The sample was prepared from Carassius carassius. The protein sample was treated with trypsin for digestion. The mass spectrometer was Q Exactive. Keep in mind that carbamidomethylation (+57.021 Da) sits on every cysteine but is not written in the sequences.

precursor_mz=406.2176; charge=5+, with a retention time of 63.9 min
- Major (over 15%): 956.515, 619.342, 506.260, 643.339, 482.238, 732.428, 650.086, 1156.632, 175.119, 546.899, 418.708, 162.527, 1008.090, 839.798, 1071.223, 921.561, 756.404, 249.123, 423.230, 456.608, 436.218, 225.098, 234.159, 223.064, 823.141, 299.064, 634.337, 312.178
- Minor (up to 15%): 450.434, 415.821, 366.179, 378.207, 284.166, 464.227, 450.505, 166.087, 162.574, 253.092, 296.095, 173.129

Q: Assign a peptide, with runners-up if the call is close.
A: TKDHIFESISHLIGHHR - high

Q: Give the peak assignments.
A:
175.119 → y1
225.098 → internal-SH
253.092 → internal-DH
312.178 → y2
366.179 → internal-DHI
436.218 → b7++
464.227 → b4-H2O
482.238 → b4
506.260 → y4
619.342 → y5
634.337 → y11-H2O++
643.339 → y11++
732.428 → y6
956.515 → y8
1156.632 → y10

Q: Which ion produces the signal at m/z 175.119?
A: m/z 175.119: y1, the last residue (R), charge 1+.